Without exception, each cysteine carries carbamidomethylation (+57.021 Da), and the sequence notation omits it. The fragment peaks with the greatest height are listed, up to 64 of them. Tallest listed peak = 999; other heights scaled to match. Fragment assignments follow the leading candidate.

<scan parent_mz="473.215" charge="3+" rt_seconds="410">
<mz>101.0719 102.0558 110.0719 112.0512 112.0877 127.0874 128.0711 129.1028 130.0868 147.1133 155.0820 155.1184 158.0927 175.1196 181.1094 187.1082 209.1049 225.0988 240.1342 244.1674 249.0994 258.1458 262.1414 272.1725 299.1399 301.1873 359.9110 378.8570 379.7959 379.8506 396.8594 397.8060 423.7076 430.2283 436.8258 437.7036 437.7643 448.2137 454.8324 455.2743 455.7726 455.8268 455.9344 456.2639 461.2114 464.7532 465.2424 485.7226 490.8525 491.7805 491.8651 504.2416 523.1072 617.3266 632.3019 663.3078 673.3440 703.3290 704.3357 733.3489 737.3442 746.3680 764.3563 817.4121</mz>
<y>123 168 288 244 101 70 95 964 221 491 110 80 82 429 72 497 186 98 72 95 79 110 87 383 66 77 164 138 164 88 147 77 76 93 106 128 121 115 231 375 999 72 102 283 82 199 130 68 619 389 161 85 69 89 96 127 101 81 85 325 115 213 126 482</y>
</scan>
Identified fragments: y_1 = 175.12, y_4 = 448.21, y_6 = 663.31, y_7 = 764.36, y_1-17 = 158.09, a_1 = 101.07, imm E = 102.06, imm H = 110.07, imm R-17 = 112.09
Possible sequences:
  QATESHTSQGTDR [90%]
Modified residues: none | Chemical formula: C54H88N20O25 | Explained intensity: 13% | Bonds covered: 4 of 12 | Residues whose order the peaks leave open: Q1-H6, S8-Q9, G10-D12

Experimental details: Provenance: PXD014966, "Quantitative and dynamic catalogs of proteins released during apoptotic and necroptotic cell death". Sampled organism(s): Homo sapiens. Sample details: treatment: vehicle (DMSO); time: 7 h; method: label-free. The digesting enzyme was trypsin. Fragmentation technique: HCD.